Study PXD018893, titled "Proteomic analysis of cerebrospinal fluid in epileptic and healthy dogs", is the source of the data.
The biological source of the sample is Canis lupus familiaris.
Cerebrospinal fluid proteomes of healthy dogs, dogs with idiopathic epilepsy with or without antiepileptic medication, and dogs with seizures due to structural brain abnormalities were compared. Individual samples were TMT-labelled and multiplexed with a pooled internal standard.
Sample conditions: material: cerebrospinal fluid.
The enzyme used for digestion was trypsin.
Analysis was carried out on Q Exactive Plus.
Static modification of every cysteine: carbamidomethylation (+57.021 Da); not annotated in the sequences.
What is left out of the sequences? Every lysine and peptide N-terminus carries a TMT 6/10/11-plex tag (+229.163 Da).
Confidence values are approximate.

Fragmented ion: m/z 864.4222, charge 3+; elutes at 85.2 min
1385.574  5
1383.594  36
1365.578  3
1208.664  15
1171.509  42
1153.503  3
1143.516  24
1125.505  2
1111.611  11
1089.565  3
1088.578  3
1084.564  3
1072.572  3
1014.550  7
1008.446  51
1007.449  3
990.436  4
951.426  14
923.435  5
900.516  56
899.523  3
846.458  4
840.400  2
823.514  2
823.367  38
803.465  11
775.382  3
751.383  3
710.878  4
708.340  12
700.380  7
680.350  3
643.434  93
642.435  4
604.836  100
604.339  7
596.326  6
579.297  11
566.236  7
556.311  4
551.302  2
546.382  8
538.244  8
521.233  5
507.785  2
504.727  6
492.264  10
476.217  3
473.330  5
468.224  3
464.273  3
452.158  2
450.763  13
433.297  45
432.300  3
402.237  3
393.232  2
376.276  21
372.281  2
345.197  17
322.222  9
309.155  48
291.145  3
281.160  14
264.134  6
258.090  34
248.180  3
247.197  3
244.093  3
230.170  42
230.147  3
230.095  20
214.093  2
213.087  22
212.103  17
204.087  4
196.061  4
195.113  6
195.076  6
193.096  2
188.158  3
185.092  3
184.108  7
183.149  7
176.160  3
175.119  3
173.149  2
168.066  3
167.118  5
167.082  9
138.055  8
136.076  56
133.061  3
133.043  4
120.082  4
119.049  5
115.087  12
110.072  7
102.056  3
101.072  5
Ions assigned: 101.072 -> imm. Q; 102.056 -> imm. E; 120.082 -> imm. F; 133.043 -> imm. C(cam); 136.076 -> imm. Y; 167.118 -> internal-PP-CO; 184.108 -> internal-PN-CO; 185.092 -> internal-PD-CO; 195.113 -> internal-PP; 212.103 -> internal-PN; 213.087 -> internal-PD; 230.095 -> internal-PC-CO; 230.170 -> whole tag; 244.093 -> internal-DQ; 258.090 -> internal-PC; 309.155 -> internal-PPN; 322.222 -> y4++; 345.197 -> b1+; 376.276 -> y1+; 402.237 -> y5++; 433.297 -> y2+; 450.763 -> y6++; 464.273 -> a2+; 468.224 -> internal-PCPI; 492.264 -> b2+; 507.785 -> y7++; 521.233 -> internal-PDPPN; 546.382 -> y3+; 551.302 -> a3+; 556.311 -> y8++; 566.236 -> internal-PPNPC; 579.297 -> b3+; 596.326 -> y9-NH3++; 604.836 -> y9++; 643.434 -> y4+; 680.350 -> a4+; 708.340 -> b4+; 710.878 -> y11++; 803.465 -> y5+; 823.367 -> b5+; 900.516 -> y6+; 923.435 -> a6+; 951.426 -> b6+; 990.436 -> b7-H2O+; 1008.446 -> b7+; 1111.611 -> y8+; 1143.516 -> a8+; 1153.503 -> b8-H2O+; 1171.509 -> b8+; 1208.664 -> y9+; 1365.578 -> b10-H2O+; 1383.594 -> b10+
Assignment: DFSEDQGYPDPPNPCPIGK
Confidence: 99%
Mass error: +1.2 ppm
Share of listed intensity explained: 82%
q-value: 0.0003
Neutral mass: 2590.245 Da
Order taken from the database: P9-D10